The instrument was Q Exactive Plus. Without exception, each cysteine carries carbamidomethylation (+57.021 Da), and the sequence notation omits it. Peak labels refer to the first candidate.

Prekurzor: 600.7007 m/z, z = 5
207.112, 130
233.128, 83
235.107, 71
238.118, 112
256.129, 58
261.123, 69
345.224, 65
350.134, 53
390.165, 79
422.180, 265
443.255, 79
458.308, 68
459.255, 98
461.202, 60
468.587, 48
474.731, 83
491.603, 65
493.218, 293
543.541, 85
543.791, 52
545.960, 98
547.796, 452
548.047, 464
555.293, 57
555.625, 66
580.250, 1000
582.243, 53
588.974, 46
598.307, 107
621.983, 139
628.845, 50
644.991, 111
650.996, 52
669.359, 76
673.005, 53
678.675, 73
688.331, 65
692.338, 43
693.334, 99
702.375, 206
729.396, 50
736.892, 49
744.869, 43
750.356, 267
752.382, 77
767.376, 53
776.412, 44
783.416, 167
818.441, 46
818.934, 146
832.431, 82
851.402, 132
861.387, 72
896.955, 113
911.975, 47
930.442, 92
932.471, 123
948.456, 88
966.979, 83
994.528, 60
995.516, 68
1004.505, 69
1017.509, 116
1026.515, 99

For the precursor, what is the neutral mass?
The m/z less the proton mass (1.00728), all multiplied by 5, is 2998.467 Da.

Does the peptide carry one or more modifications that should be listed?
The answer is no.

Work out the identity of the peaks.
233.128: int(PY-CO)
238.118: int(PTG-H2O)
256.129: int(PTG)
261.123: int(PY)
390.165: int(PYE)
422.180: y3
461.202: int(PYEA)
468.587: b11^3
474.731: y9^2
493.218: y4
555.293: b13^3
555.625: b13^3+i
580.250: y5
598.307: b14^3
621.983: b15^3
628.845: b10^2
650.996: b16^3
693.334: y6
702.375: b11^2
750.356: y7
832.431: b13^2
851.402: y8
896.955: b14^2
930.442: y9-H2O
932.471: b15^2
948.456: y9
966.979: b16-H2O^2
1017.509: b17-H2O^2
1026.515: b17^2

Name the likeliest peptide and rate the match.
RVDRDILKEMFPYEASTPTGISASCR [confident]

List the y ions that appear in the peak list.
y3, y4, y5, y6, y7, y8 and y9.